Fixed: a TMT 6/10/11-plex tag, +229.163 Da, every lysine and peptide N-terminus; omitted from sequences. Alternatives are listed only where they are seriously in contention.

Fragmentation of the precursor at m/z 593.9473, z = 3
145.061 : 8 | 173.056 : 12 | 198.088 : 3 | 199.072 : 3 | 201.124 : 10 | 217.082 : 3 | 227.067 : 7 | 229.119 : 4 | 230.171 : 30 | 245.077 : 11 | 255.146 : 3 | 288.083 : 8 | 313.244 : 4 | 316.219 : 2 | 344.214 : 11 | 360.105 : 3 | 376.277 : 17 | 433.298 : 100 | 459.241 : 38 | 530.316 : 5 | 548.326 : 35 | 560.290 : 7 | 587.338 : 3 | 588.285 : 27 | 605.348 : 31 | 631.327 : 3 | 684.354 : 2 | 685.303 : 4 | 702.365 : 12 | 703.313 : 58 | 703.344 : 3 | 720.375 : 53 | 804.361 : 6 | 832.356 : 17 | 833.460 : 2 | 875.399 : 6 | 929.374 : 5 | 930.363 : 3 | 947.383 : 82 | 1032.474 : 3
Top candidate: NDEDEDLDGDGK
Confidence: 0.99
Formula: C66[13C]8H116N16[15N]2O32 | Calculated monoisotopic mass: 1778.8212 Da | Precursor error: -0.6 ppm | Share of listed intensity explained: 96% | Bonds covered: 11 of 11 | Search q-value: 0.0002
Identified fragments: 376.277 = y1 | 433.298 = y2 | 548.326 = y3 | 605.348 = y4 | 720.375 = y5 | 833.460 = y6 | 344.214 = b1 | 459.241 = b2 | 588.285 = b3 | 703.313 = b4 | 832.356 = b5 | 947.383 = b6 | 530.316 = y3-H2O | 587.338 = y4-H2O | 702.365 = y5-H2O | 703.344 = y5-NH3 | 685.303 = b4-H2O | 929.374 = b6-H2O | 930.363 = b6-NH3 | 316.219 = a1 | 560.290 = a3 | 804.361 = a5 | 145.061 = internal DG-CO | 173.056 = internal DG | 201.124 = internal DL-CO | 217.082 = internal DE-CO | 227.067 = internal DE-H2O | 229.119 = internal DL | 245.077 = internal DE | 288.083 = internal DGD | 360.105 = internal DED | 230.171 = cleaved tag

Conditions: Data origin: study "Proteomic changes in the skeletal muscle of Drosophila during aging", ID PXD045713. Derived from Drosophila melanogaster. Sample details: run type: fraction series; strain: w1118; material: thorax (skeletal muscle), male; mixed conditions: age 1 week and 8 weeks; fraction: 8. Digest: trypsin. Instrument: Orbitrap Fusion (fragmentation by HCD).